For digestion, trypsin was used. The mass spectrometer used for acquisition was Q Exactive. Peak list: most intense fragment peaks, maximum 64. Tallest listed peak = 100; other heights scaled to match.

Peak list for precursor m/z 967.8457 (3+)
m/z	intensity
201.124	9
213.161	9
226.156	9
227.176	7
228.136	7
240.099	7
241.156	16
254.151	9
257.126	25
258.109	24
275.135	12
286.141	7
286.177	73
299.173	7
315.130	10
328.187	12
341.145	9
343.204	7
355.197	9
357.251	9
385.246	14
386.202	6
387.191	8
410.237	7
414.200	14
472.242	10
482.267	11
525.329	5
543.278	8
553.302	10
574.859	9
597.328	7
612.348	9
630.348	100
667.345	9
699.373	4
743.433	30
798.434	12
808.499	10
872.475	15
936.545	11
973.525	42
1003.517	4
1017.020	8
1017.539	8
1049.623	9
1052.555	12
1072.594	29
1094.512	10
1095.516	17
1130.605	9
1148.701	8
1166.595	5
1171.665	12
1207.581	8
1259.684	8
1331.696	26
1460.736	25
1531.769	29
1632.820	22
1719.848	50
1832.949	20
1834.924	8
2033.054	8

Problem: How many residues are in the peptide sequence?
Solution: 28 residues in total.

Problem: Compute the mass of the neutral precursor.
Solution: 2900.515 Da; that is (m/z − 1.00728) times 3.

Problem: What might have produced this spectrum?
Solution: TALVDAAGVASLLSTAEC(+57.02)VVTELPKEEK
Estimated confidence: near certain

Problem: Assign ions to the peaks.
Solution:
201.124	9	internal SL
213.161	9	internal LV
226.156	9	internal PK
227.176	7	internal LL
228.136	7	internal AGV
240.099	7	unassigned
241.156	16	unassigned
254.151	9	unassigned
257.126	25	unassigned
258.109	24	internal DAA
275.135	12	unassigned
286.141	7	internal VDA
286.177	73	b(3)
299.173	7	internal AAGV
315.130	10	internal DAAG
328.187	12	internal LVD
341.145	9	unassigned
343.204	7	unassigned
355.197	9	internal PKE
357.251	9	a(4)
385.246	14	b(4)
386.202	6	unassigned
387.191	8	y(3)-H2O
410.237	7	unassigned
414.200	14	unassigned
472.242	10	unassigned
482.267	11	b(5)-H2O
525.329	5	unassigned
543.278	8	unassigned
553.302	10	b(6)-H2O
574.859	9	unassigned
597.328	7	unassigned
612.348	9	unassigned
630.348	100	y(5)
667.345	9	unassigned
699.373	4	b(8)
743.433	30	y(6)
798.434	12	b(9)
808.499	10	unassigned
872.475	15	y(7)
936.545	11	unassigned
973.525	42	y(8)
1003.517	4	unassigned
1017.020	8	y(18)++
1017.539	8	unassigned
1049.623	9	unassigned
1052.555	12	y(19)++
1072.594	29	y(9)
1094.512	10	unassigned
1095.516	17	unassigned
1130.605	9	y(21)++
1148.701	8	unassigned
1166.595	5	unassigned
1171.665	12	y(10)
1207.581	8	unassigned
1259.684	8	unassigned
1331.696	26	y(11)
1460.736	25	y(12)
1531.769	29	y(13)
1632.820	22	y(14)
1719.848	50	y(15)
1832.949	20	y(16)
1834.924	8	unassigned
2033.054	8	y(18)